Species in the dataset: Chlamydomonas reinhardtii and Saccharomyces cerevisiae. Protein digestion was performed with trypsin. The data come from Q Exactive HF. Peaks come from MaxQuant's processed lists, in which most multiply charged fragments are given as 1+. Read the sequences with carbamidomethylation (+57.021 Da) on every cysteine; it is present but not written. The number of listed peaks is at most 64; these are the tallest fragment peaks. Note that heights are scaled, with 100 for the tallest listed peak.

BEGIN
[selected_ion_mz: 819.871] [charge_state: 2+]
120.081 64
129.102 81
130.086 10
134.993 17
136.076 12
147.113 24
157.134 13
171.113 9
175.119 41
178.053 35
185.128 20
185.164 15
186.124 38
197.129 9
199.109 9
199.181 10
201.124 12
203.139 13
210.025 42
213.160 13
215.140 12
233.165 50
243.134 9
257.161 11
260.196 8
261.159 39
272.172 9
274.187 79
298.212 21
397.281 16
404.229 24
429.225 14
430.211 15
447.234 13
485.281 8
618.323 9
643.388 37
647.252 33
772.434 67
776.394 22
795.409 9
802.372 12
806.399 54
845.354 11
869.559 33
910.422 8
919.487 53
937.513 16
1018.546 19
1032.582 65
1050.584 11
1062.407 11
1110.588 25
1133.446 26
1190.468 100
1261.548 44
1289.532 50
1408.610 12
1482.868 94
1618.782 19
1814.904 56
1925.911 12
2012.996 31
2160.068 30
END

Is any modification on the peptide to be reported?
No modifications to list.

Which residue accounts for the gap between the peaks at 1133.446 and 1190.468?
Spacing 57.022 -> glycine (G), residue mass 57.021.

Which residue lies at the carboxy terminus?
Alanine [A].

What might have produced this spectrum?
RECSNPTCGAGVFLA - 0.99

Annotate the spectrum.
203.139 = y2; 647.252 = b5; 845.354 = b7; 1062.407 = b9; 1133.446 = b10; 1190.468 = b11; 1289.532 = b12; 185.128 = y2-H2O; 120.081 = F immonium